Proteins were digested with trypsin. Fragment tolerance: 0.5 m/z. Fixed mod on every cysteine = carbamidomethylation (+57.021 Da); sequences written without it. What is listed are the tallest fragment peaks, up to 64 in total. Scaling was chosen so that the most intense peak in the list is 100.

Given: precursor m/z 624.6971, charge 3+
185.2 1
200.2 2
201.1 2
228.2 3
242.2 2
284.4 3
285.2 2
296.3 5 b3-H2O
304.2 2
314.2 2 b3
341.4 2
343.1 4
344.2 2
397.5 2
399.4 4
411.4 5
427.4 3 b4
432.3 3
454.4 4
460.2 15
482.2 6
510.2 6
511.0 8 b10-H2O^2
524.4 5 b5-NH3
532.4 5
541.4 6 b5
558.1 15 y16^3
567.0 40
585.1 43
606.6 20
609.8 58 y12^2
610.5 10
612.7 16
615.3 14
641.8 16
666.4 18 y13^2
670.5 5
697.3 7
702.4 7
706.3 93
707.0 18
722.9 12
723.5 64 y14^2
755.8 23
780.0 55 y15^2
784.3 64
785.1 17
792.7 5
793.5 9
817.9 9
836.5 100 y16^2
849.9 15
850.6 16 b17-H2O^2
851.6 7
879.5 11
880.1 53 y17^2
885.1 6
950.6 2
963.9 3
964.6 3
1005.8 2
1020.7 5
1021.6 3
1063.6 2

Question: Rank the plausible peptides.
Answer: ISLLNIGTEPAK(+8)GNSLTK(+8)
Certainty: 0.99